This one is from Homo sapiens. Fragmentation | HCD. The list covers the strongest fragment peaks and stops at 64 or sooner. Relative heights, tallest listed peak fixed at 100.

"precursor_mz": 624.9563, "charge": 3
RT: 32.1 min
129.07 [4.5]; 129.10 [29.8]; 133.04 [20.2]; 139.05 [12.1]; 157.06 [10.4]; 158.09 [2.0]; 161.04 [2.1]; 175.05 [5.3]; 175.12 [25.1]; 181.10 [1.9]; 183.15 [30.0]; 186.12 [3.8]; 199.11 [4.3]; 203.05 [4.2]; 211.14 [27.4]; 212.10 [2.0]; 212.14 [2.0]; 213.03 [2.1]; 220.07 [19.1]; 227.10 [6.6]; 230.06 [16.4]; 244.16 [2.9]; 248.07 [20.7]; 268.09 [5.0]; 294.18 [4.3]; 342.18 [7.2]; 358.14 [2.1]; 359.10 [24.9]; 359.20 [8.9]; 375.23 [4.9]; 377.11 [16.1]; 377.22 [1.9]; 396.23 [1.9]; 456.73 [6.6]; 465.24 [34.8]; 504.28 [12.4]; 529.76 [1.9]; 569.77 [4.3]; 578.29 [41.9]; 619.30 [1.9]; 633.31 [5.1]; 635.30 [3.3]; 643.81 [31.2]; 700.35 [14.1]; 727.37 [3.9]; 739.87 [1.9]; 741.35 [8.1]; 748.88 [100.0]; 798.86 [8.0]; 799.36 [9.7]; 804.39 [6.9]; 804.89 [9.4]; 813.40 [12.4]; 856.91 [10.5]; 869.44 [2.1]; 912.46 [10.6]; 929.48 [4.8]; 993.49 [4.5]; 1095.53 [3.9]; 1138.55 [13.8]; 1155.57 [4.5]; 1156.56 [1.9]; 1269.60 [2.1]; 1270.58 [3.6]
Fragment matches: 175.12 = y1, 375.23 = y3, 504.28 = y4, 619.30 = y5, 929.48 = y8, 465.24 = y8++, 529.76 = y9++, 1155.57 = y10, 578.29 = y10++, 643.81 = y11++, 700.35 = y12++, 748.88 = y13++, 813.40 = y14++, 856.91 = y15++, 248.07 = b2, 377.11 = b3, 158.09 = y1-NH3, 912.46 = y8-NH3, 456.73 = y8-NH3++, 1138.55 = y10-NH3, 569.77 = y10-NH3++, 1269.60 = y11-NH3, 635.30 = y11-NH3++, 739.87 = y13-H2O++, 804.39 = y14-H2O++, 804.89 = y14-NH3++, 230.06 = b2-H2O, 359.10 = b3-H2O, 133.04 = a1, 220.07 = a2, 183.15 = PI-CO internal, 199.11 = EP-CO internal, 211.14 = PI internal, 227.10 = EP internal, 342.18 = PIM internal, 358.14 = MPE internal
Rank 1: C(cam)SEPIMPEPGRDETVR
Chance of being right: 99%
Mods: carbamidomethylation on C1
Monoisotopic mass: 1871.8506 Da
Cleavages seen: 12 of 15
Protein match: Zyxin (ZYX, Q15942)
Residues: 507-522
Organism: Homo sapiens